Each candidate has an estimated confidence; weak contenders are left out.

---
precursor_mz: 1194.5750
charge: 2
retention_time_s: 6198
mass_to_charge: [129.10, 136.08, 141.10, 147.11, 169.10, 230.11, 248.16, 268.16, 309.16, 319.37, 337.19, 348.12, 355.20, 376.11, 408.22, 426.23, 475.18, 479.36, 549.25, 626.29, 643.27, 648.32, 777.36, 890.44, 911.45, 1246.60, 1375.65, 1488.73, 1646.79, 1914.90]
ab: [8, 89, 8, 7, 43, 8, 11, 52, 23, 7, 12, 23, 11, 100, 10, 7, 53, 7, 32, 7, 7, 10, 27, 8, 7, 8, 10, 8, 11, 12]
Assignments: 147.11 (y1+ +K), 248.16 (y2+ +T), 549.25 (y5+ +DAD), 648.32 (y6+ +V), 777.36 (y7+ +E), 890.44 (y8+ +I), 1246.60 (y11+ +QDI), 1375.65 (y12+ +E), 1488.73 (y13+ +L), 1646.79 (y15+ +SA), 376.11 (b3+ +DN(-nh3)Y), 475.18 (b4+ +V), 643.27 (b6+ +PA), 129.10 (y1-H2O+), 348.12 (a3+), 141.10 (int. PA-CO), 169.10 (int. PA), 268.16 (int. VPA), 355.20 (int. PAVS), 426.23 (int. PAVSA), 136.08 (Y immonium)
Assignment: DN(-nh3)YVPAVSALEQDIIEVDADTK [70%]
Measured neutral mass: 2387.135 Da

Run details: The material is from Drosophila melanogaster. Cleavage enzyme: trypsin. Fragmentation was carried out by HCD, with Q Exactive as the instrument.